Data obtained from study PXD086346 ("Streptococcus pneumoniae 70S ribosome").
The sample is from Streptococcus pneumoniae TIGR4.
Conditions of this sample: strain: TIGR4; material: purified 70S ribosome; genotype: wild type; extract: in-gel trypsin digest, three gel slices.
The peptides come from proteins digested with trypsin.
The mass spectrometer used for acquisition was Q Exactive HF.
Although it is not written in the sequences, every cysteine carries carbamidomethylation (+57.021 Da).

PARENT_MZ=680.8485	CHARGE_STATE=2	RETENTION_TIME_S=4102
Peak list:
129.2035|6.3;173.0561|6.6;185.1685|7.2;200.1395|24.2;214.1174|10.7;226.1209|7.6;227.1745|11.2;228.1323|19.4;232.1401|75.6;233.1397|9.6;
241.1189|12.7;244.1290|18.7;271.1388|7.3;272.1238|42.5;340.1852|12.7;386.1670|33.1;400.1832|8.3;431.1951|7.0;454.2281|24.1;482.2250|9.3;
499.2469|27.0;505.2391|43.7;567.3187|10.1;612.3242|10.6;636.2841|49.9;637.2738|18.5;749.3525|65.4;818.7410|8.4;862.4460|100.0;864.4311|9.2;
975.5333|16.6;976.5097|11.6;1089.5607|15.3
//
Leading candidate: DGVNILIMGTDGR (high)
Modifications: none
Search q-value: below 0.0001
Protein match: Regulatory protein MsrR (SP_1368, A0A0H2UQH2)
Location: 142-154
Protein's organism: Streptococcus pneumoniae
Precursor neutral mass: 1359.682 Da
Stretches of unproven order: D1-G2, G9-D11, G12-R13
Ion assignments: 173.0561: b2, 200.1395: internal-NI-CO, 214.1174: internal-VN, 227.1745: internal-IL, 228.1323: internal-NI, 232.1401: y2, 244.1290: a3, 271.1388: internal-GVN, 272.1238: b3, 386.1670: b4, 431.1951: y4-NH3, 482.2250: b5-NH3, 499.2469: b5, 505.2391: y5, 612.3242: b6, 636.2841: y6, 749.3525: y7, 862.4460: y8, 975.5333: y9, 1089.5607: y10